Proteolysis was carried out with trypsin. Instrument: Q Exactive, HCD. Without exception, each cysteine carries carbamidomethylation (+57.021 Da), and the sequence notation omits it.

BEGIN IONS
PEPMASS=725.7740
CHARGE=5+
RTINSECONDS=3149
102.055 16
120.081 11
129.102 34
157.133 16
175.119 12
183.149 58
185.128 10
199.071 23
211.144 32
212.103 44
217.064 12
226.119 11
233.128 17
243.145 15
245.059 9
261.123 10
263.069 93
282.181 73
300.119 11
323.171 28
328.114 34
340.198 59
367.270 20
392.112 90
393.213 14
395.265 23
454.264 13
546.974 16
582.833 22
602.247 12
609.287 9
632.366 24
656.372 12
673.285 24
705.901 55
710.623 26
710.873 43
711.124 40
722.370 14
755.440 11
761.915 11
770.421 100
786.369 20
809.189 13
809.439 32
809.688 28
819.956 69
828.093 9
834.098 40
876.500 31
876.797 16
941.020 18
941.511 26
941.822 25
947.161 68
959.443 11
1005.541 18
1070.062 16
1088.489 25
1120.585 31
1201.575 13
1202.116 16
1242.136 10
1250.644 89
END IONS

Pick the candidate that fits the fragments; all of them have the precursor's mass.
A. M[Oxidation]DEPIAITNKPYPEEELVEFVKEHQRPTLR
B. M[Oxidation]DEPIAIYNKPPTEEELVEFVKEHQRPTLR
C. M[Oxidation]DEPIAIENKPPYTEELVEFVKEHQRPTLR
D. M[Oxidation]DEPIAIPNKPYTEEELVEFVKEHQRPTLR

The answer is D. Matched b and y fragment ions: 18 for A, 19 for B, 17 for C and 23 for D.

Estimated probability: 0.99
Marked peaks: imm(E) = 102.055, imm(F) = 120.081, internal IA-CO = 157.133, y1 = 175.119, internal PI-CO = 183.149, internal IA = 185.128, b2-CH4SO = 199.071, internal PI = 211.144, internal PN = 212.103, internal PY-CO = 233.128, internal NK = 243.145, b2-H2O = 245.059, internal PY = 261.123, b2 = 263.069, internal PIA = 282.181, b3-CH4SO = 328.114, internal PNK = 340.198, b3 = 392.112, internal PIAI = 395.265, y7^2 = 454.264, y13^3 = 546.974, y9^2 = 582.833, b5 = 602.247, b6-CH4SO = 609.287, y10^2 = 632.366, b6 = 673.285, y11^2 = 705.901, parent-NH3^5 = 722.370, y12-NH3^2 = 761.915, y12^2 = 770.421, b7 = 786.369, y13^2 = 819.956, y20^3 = 834.098, y14^2 = 876.500, y21^3 = 876.797, y15^2 = 941.020, y23^3 = 947.161, y16^2 = 1005.541, y17^2 = 1070.062, y18^2 = 1120.585, y19^2 = 1202.116, y20-NH3^2 = 1242.136, y20^2 = 1250.644